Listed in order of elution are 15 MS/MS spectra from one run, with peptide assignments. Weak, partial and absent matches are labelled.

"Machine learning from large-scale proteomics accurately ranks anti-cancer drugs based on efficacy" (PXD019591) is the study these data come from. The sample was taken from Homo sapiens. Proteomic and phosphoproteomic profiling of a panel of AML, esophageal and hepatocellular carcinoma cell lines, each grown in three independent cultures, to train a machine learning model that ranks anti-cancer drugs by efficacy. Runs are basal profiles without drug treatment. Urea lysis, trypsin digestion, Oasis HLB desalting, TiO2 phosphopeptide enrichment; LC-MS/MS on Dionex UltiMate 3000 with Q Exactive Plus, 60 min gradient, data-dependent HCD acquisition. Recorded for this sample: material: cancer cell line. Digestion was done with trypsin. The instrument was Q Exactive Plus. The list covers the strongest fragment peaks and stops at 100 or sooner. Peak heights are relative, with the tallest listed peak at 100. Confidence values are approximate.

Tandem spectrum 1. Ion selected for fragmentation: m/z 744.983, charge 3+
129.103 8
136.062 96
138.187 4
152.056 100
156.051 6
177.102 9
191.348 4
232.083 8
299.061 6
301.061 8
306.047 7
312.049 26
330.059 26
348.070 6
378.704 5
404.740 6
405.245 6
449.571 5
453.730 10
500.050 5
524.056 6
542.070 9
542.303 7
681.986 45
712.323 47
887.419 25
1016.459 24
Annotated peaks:
p-H3PO4^3	712.323
y8	887.419
y9	1016.459
y5	542.303
Possible peptides: {"RGFEGS(ph)C(cam)SQKESEEGNPVR": "unlikely", "RGFEGSC(cam)S(ph)QKESEEGNPVR": "unlikely"}

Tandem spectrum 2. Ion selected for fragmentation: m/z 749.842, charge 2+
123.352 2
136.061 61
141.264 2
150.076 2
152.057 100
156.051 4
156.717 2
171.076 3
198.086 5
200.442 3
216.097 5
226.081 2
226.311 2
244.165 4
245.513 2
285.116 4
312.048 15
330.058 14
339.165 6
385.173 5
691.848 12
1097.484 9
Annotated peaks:
y9	1097.484
b2-H2O	198.086
b2	216.097
b4-NH3	385.173
y2	244.165
b3-H2O	285.116
Possible peptides: {"QSSVTQVTEQS(ph)PK": "likely", "QSSVTQVT(ph)EQSPK": "unlikely", "QSSVT(ph)QVTEQSPK": "unlikely"}
Species: Homo sapiens

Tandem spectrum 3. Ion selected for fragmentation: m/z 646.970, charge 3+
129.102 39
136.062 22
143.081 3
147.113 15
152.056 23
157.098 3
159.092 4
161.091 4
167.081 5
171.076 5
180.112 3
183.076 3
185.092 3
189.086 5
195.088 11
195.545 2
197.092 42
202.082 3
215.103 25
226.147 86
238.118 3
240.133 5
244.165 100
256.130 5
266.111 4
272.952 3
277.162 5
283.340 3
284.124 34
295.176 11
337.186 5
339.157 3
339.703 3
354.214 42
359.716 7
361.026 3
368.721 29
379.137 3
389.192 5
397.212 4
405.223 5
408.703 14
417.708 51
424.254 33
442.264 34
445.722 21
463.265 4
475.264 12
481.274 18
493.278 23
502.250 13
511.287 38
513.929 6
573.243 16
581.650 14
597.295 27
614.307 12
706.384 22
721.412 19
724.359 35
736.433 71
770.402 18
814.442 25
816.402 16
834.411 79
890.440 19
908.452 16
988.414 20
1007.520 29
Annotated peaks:
y2	244.165
y7	834.411
y7-H3PO4	736.433
y7^2	417.708
int PQK	354.214
b2-H2O	197.092
y1-H2O	129.102
y5-H3PO4	511.287
b7-H3PO4	724.359
y4	442.264
b3-H2O	284.124
y4-H2O	424.254
b10-H3PO4	1007.520
y7-H3PO4^2	368.721
b2	215.103
b9-H2O	988.414
y14-H3PO4^2	770.402
y7-H2O	816.402
b9-H3PO4	908.452
y1	147.113
y7-H2O^2	408.703
y9-NH3^2	502.250
p-H3PO4^3	614.307
int TS-H2O	171.076
int TS	189.086
int SP-H2O	167.081
int TS-CO	161.091
int SP	185.092
int SP-CO	157.098
Possible peptides: {"(ac)-ATSPQKS(ph)PSVPKS(ph)PTPK": "likely", "(ac)-ATSPQKS(ph)PSVPKSPT(ph)PK": "unlikely", "(ac)-ATS(ph)PQKSPSVPKS(ph)PTPK": "unlikely"}
Species: Homo sapiens

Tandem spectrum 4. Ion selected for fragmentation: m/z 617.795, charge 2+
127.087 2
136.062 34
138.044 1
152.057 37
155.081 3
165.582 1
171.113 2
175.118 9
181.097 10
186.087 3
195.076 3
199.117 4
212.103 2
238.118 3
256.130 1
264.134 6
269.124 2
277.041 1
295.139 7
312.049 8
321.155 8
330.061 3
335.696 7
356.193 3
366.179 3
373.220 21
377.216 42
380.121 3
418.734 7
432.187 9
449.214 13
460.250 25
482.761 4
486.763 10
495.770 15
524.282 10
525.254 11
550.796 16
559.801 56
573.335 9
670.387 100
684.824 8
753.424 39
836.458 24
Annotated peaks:
y6	670.387
y7-H3PO4^2	377.216
y7-H3PO4	753.424
y4	460.250
y3	373.220
y9^2	525.254
y1	175.118
y5	573.335
y6^2	335.696
y3-NH3	356.193
b5-H2O	366.179
int GPT-H2O	238.118
int PTT(ph)	380.121
int GP	155.081
b3	186.087
int GP-CO	127.087
int GGP	212.103
int GPT	256.130
Possible peptides: {"AGGPTT(ph)PLSPTR": "confident"}
Calculated monoisotopic mass: 1233.5755 Da
Species: Homo sapiens

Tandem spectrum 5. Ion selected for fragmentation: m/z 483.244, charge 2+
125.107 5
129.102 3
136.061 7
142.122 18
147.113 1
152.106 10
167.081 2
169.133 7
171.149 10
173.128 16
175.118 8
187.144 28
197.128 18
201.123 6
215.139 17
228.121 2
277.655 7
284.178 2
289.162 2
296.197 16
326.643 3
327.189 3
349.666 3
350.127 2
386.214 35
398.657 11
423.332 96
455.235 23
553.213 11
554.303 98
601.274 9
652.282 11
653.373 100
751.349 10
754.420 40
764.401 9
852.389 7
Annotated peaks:
y6-H3PO4	653.373
y5-H3PO4	554.303
y7-H3PO4	754.420
y3	386.214
a2	187.144
y4-H3PO4	455.235
b2-H2O	197.128
b2	215.139
int TV-CO	173.128
b3-H2O	296.197
y5	652.282
y4	553.213
y6	751.349
y1	175.118
y5-H3PO4^2	277.655
y7	852.389
int TV	201.123
y6-H3PO4^2	327.189
y5^2	326.643
y4-H3PO4^2	228.121
y2	289.162
Possible peptides: {"LTVVS(ph)PNR": "confident"}
Calculated monoisotopic mass: 964.4743 Da
Species: Homo sapiens

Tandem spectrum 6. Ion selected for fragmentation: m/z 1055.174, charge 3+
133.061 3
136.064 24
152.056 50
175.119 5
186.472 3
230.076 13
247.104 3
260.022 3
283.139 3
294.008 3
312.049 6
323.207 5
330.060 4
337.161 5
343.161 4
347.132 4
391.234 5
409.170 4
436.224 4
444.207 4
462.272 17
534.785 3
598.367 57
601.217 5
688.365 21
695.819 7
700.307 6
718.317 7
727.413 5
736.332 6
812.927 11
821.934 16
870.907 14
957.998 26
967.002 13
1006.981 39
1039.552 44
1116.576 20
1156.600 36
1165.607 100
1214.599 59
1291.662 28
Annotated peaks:
y23-H3PO4^2	1165.607
y23^2	1214.599
y5	598.367
y9	1039.552
int PPPVA	462.272
y16-H3PO4^2	821.934
y16^2	870.907
b8-H2O	718.317
y12^2	695.819
b8	736.332
y6	727.413
y1	175.119
int PPPV	391.234
b4-H2O	347.132
Possible peptides: {"YGGSVGSQPPPVAPEPGPVPSS(ph)PSQEPPTKR": "possible", "YGGSVGSQPPPVAPEPGPVPS(ph)SPSQEPPTKR": "unlikely"}

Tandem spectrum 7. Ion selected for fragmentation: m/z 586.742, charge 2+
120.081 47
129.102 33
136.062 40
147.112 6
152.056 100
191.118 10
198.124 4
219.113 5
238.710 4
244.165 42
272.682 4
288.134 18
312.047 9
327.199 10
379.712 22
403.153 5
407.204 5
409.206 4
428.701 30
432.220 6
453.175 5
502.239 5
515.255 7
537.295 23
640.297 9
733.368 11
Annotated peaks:
imm(F)	120.081
y2	244.165
y1-H2O	129.102
y7-H3PO4^2	428.701
b3-H3PO4	288.134
a2	191.118
y3-H3PO4	327.199
y5	640.297
y1	147.112
y8-H3PO4^2	502.239
b2	219.113
Possible peptides: {"AFS(ph)FSKT(ph)PK": "probable", "AFS(ph)FS(ph)KTPK": "unlikely"}
Calculated monoisotopic mass: 1171.4716 Da
Species: Homo sapiens

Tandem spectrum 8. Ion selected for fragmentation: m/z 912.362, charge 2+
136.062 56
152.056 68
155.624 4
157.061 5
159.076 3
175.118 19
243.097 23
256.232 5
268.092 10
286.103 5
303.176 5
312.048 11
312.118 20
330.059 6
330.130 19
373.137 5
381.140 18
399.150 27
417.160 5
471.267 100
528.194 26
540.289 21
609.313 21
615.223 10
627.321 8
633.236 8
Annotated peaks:
y4	471.267
b4-H2O	399.150
b5-H2O	528.194
b2	243.097
y5-H3PO4	540.289
b3-H2O	312.118
b3	330.130
y1	175.118
b6-H2O	615.223
b6	633.236
y6-H3PO4	627.321
b4	417.160
y2	303.176
int AS	159.076
Possible peptides: {"(ac)-AESSESFTM(ox)ASS(ph)PAQR": "probable"}
Calculated monoisotopic mass: 1822.7081 Da
Species: Homo sapiens

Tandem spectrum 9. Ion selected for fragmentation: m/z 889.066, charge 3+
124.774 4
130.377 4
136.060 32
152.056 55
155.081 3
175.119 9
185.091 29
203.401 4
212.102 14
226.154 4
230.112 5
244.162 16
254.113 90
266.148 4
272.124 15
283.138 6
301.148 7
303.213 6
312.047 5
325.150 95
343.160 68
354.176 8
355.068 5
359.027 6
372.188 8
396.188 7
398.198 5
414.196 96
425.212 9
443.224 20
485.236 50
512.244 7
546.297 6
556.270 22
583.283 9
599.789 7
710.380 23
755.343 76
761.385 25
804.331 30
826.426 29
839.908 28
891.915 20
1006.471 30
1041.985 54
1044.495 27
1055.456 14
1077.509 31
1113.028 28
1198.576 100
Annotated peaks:
y13	1198.576
b5	414.196
b4-H2O	325.150
b3-H2O	254.113
b4	343.160
y25-H3PO4^2	1041.985
b6	485.236
y26-H3PO4^2	1077.509
y24-H3PO4^2	1006.471
b2	185.091
y27-H3PO4^2	1113.028
y11	1044.495
y8	761.385
b7	556.270
y21-H3PO4^2	891.915
b3	272.124
y24^2	1055.456
int GPG	212.102
y1	175.119
y8-H2O^2	372.188
int ASAA	301.148
y13^2	599.789
b5-H2O	396.188
y5	546.297
y2	303.213
int ASA	230.112
int PG	155.081
Possible peptides: {"(ac)-AASAAAASAAAASAASGS(ph)PGPGEGSAGGEKR": "likely", "(ac)-AASAAAASAAAASAAS(ph)GSPGPGEGSAGGEKR": "unlikely", "(ac)-AASAAAASAAAAS(ph)AASGSPGPGEGSAGGEKR": "unlikely"}
Species: Homo sapiens

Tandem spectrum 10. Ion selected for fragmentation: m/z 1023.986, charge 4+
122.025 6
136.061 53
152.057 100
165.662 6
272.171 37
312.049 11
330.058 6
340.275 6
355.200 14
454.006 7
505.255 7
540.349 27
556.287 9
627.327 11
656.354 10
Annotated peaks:
y2	272.171
b5	540.349
y6-H3PO4	627.327
b13^2	656.354
y5-H3PO4	556.287
Possible peptides: {"KLNLAPAATTSNEPSGNNPPTHLSLDPTNAENTASQS(ph)PR": "possible", "KLNLAPAATTSNEPSGNNPPTHLSLDPTNAENTAS(ph)QSPR": "unlikely"}

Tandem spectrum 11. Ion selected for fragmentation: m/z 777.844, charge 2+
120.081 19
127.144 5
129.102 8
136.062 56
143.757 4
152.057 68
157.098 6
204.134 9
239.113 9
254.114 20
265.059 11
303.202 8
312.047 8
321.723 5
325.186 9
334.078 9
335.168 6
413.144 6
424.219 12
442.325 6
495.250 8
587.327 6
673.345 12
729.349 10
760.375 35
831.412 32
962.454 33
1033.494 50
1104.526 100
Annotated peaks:
y10	1104.526
y9	1033.494
y6	760.375
y8	962.454
y7	831.412
b3-H3PO4	254.114
y5	673.345
b5-H3PO4	424.219
b2	265.059
b3-H2O	334.078
b6-H3PO4	495.250
Possible peptides: {"S(ph)PSVAAMASPQLC(cam)R": "probable"}
Calculated monoisotopic mass: 1553.6732 Da
Species: Homo sapiens

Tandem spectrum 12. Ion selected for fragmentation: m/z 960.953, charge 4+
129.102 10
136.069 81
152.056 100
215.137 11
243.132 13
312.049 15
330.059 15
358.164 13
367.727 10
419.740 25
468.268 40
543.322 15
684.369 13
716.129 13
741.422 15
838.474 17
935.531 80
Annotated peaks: none
Possible peptides: not identified

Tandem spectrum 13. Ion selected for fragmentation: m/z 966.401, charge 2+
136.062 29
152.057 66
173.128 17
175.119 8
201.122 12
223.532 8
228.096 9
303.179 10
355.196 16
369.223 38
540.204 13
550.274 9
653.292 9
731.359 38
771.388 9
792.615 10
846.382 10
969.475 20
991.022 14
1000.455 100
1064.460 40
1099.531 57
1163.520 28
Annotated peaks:
y10-CH4SO	1000.455
y11-CH4SO	1099.531
y10	1064.460
y7	731.359
y11	1163.520
y8	846.382
y3	303.179
b3-H3PO4	228.096
y1	175.119
Possible peptides: {"S(ph)ASDNTLVAM(ox)DFSGHAGR": "unlikely", "SAS(ph)DNTLVAM(ox)DFSGHAGR": "unlikely", "SASDNT(ph)LVAM(ox)DFSGHAGR": "unlikely"}
Species: Homo sapiens

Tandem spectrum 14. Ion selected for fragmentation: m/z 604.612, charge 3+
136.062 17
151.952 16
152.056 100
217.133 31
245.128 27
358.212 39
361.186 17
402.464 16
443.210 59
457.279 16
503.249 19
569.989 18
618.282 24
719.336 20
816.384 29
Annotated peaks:
y8-H3PO4^2	443.210
int PFI	358.212
y7	816.384
y4^2	245.128
y5	618.282
y6	719.336
y3	361.186
Possible peptides: {"STPFIVPSS(ph)PTEQEGR": "likely", "ST(ph)PFIVPSSPTEQEGR": "unlikely", "STPFIVPS(ph)SPTEQEGR": "unlikely", "S(ph)TPFIVPSSPTEQEGR": "unlikely"}
Species: Homo sapiens

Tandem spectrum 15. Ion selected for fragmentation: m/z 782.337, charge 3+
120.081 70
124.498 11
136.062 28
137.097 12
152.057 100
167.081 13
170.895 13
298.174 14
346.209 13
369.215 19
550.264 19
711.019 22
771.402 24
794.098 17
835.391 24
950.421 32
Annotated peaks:
imm(F)	120.081
y10	950.421
y9-CH4SO	771.402
y9	835.391
y6	550.264
b4	369.215
b3	298.174
y4	346.209
b2-H2O	167.081
Possible peptides: {"SPLAPSEGAGS(ph)DVFDGDLGM(ox)GAAK": "possible", "SPLAPS(ph)EGAGSDVFDGDLGM(ox)GAAK": "possible", "S(ph)PLAPSEGAGSDVFDGDLGM(ox)GAAK": "unlikely"}
Species: Homo sapiens